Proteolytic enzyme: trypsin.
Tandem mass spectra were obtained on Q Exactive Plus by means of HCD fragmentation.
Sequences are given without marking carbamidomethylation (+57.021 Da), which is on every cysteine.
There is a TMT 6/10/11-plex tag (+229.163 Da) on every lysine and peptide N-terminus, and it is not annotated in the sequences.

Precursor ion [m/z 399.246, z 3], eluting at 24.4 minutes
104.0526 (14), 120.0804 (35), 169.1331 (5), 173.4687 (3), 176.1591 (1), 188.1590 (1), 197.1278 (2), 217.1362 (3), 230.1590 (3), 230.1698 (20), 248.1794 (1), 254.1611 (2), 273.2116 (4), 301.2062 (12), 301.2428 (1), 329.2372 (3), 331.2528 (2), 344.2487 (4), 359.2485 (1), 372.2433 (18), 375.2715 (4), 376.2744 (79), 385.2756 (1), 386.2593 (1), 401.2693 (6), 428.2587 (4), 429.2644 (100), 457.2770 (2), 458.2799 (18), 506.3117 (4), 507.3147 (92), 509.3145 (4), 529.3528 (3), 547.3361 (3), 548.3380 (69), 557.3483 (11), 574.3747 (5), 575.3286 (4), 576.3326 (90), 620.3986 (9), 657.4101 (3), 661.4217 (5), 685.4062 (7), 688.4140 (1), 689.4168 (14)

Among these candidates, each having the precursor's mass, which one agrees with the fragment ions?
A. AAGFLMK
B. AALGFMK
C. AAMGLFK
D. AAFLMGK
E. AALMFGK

A, sequence AAGFLMK. Series b and y, matched ions: 9 for A, 6 for B, 3 for C, 3 for D and 3 for E.

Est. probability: 0.99
Peak assignments: {"104.0526": "imm. M", "120.0804": "imm. F", "230.1698": "intact tag", "254.1611": "y2^2", "273.2116": "a1", "301.2062": "b1", "344.2487": "a2", "359.2485": "y1-NH3", "372.2433": "b2", "376.2744": "y1", "401.2693": "a3", "429.2644": "b3", "507.3147": "y2", "548.3380": "a4", "576.3326": "b4", "620.3986": "y3", "661.4217": "a5", "689.4168": "b5"}